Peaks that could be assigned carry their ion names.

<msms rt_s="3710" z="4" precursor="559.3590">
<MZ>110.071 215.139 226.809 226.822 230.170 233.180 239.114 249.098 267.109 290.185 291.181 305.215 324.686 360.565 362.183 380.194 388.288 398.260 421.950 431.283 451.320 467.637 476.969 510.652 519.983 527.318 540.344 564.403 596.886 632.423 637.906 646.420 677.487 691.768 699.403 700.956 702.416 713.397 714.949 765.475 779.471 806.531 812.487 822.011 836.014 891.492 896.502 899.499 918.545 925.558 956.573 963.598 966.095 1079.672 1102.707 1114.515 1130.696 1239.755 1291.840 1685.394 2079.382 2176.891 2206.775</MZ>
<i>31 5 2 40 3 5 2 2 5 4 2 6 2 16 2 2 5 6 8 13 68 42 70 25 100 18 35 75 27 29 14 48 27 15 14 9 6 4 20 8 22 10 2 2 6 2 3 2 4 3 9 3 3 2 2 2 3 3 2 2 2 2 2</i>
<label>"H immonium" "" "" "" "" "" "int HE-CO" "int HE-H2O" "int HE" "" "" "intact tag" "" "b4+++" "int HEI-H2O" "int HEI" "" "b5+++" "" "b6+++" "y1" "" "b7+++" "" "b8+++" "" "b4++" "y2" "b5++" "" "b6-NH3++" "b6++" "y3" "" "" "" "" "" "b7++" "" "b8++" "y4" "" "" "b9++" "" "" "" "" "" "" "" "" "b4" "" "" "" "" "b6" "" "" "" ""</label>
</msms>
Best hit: (tmtpro)-K(tmtpro)RADLVHEILK(tmtpro)
Reliability: secure, 99%
Lower-ranked matches: none
Monoisotopic mass: 2233.4092 Da
Precursor mass error: -1.0 ppm
Bonds covered: 7 of 10
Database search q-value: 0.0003
Taxon: Bdellovibrio bacteriovorus
Measured neutral mass: 2233.407 Da

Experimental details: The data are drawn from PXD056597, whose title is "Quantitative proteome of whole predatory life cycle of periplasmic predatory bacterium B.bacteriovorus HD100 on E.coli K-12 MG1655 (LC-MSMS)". Sample source (organism): Bdellovibrio bacteriovorus HD100. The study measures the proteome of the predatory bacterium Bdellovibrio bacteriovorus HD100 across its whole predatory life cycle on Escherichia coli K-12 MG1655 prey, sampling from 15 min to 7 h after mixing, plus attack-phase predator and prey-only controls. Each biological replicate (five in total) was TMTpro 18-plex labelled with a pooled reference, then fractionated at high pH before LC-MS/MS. Conditions of this sample: strain: HD100 and K-12 MG1655; material: cell pellet; genotype: wild type; medium: Ca/HEPES buffer. Digestion protease: trypsin. For these measurements the instrument was Orbitrap Fusion Lumos.